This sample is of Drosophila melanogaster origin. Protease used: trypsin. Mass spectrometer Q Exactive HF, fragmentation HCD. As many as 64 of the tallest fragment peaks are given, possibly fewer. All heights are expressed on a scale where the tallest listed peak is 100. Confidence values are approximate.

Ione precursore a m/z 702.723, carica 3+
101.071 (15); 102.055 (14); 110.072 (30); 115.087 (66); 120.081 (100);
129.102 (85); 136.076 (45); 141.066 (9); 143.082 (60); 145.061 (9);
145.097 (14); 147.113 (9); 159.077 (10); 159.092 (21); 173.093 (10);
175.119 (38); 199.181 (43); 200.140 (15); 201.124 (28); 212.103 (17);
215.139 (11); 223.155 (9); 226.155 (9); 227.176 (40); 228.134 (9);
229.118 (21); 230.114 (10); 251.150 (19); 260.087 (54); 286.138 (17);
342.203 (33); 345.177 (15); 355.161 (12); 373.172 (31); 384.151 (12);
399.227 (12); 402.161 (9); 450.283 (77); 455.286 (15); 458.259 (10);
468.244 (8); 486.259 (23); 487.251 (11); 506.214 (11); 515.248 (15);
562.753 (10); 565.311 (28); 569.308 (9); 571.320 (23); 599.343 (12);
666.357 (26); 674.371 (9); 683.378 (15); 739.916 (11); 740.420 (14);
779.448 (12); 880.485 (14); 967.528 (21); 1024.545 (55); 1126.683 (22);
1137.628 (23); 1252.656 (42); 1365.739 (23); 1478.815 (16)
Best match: AASGDLIIIDLGSTLTN(deam)FKR (99%)
PTMs: deamidation on N17
Monoisotopic mass: 2105.1368 Da
Neutral mass: 2105.147 Da
Fragment matches: 115.087 [a2] | 120.081 [imm. F] | 141.066 [int AS-H2O] | 143.082 [b2] | 145.061 [int SG] | 159.077 [int AS] | 175.119 [y1] | 199.181 [int LI-CO] | 201.124 [int DL-CO] | 212.103 [b3-H2O] | 215.139 [int TL] | 227.176 [int LI] | 229.118 [int DL] | 230.114 [b3] | 260.087 [int SGD] | 286.138 [int GDL] | 342.203 [int DLI] | 373.172 [int SGDL] | 384.151 [b5-H2O] | 399.227 [int GDLI] | 402.161 [b5] | 450.283 [y3] | 455.286 [int DLII] | 487.251 [a6] | 515.248 [b6] | 565.311 [y4] | 666.357 [y5] | 674.371 [y12-H2O²⁺] | 683.378 [y12²⁺] | 739.916 [y13²⁺] | 740.420 [y13²⁺ iso1] | 779.448 [y6] | 880.485 [y7] | 967.528 [y8] | 1024.545 [y9] | 1137.628 [y10] | 1252.656 [y11] | 1365.739 [y12] | 1478.815 [y13]